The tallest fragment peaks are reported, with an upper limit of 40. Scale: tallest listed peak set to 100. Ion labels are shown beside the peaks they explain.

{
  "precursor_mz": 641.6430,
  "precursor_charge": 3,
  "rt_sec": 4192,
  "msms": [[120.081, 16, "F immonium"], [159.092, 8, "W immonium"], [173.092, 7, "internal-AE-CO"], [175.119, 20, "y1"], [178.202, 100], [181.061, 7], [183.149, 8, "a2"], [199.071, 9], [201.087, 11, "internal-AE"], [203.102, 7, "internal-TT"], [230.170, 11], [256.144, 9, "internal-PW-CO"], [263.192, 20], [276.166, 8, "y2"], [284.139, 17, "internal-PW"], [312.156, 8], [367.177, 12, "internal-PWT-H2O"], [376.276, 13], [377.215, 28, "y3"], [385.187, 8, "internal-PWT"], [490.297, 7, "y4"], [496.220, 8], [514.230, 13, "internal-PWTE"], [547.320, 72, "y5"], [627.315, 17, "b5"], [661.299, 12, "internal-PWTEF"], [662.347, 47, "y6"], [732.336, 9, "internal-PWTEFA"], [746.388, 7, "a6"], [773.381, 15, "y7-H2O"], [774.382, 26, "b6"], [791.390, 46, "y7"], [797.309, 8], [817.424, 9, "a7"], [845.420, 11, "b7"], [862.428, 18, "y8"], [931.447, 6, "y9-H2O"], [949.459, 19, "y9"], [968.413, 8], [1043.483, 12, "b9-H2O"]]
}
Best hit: LPWTEFAESAEDGLTTR
Chance of being right: 99%
Modifications: none; Formula: C85H127N21O30; Calculated monoisotopic mass: 1921.9058 Da; Mass error: +0.7 ppm; Share of listed intensity explained: 73%; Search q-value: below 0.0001; Source protein: Beta-ureidopropionase (Upb1, Q8VC97); Protein positions: 133-149; Organism: Mus musculus; Precursor neutral mass: 1921.907 Da

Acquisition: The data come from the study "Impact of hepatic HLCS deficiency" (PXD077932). Taxonomy: Mus musculus. Conditions of this sample: run type: fraction series; material: liver; genotype: Hlcs floxed; time: 24 h fasted; tmt mix: eGFP-injected control and iCre-injected Hlcs liver knockout; fraction: 22. Digestion protease: trypsin. How were the spectra acquired? On Orbitrap Fusion Lumos, using HCD.